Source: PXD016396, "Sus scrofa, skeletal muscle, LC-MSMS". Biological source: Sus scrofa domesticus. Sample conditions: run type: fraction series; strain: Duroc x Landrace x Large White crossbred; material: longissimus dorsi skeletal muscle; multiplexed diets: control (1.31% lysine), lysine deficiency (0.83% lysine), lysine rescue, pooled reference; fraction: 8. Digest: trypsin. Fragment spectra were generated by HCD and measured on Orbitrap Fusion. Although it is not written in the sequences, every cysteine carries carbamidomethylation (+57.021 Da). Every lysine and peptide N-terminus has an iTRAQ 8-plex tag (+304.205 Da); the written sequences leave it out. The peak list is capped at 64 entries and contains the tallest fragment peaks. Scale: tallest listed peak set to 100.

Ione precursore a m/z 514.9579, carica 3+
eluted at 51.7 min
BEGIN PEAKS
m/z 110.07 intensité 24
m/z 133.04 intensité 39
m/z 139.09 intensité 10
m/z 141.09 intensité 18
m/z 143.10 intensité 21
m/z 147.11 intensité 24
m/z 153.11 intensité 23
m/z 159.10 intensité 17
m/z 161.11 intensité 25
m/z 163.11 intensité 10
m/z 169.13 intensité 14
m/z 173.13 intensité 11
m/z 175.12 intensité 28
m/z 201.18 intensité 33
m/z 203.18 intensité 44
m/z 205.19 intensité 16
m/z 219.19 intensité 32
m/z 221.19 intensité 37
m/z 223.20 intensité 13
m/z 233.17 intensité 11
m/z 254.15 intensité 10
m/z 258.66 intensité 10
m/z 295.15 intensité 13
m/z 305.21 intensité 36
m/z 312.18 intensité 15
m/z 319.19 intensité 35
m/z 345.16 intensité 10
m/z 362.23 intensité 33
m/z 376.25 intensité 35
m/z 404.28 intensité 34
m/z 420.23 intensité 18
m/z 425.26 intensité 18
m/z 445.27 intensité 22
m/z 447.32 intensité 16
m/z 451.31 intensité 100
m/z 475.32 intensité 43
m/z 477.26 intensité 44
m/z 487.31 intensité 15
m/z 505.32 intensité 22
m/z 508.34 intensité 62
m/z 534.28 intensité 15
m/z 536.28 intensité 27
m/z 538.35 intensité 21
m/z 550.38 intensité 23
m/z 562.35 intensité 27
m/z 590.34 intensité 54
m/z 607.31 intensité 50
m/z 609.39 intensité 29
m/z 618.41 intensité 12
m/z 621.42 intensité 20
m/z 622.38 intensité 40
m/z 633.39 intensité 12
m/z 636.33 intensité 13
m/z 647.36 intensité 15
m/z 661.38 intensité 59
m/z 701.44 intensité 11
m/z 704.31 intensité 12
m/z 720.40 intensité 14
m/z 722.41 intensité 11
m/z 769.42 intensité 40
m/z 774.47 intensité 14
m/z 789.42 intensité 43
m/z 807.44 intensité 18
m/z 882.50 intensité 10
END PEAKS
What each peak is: y1 175.12, y2 312.18, y3 425.26, y4 538.35, y5 609.39, y6 769.42, y7 882.50, b1 420.23, b2 477.26, b3 590.34, b4 661.38, b5 774.47, y2-NH3 295.15, a3 562.35, a4 633.39, internal ALC 345.16, Imm-H 110.07, Imm-C(cam) 133.04
Leading candidate: DGLALCALIHR 0.99
Elemental formula: C60[13C]7H115N20[15N]O18S
Calculated mass: 1541.8655 Da
Matched intensity: 29%
Cleavages seen: 10 of 10
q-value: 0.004
Precursor neutral mass: 1541.852 Da
Order taken from the database: none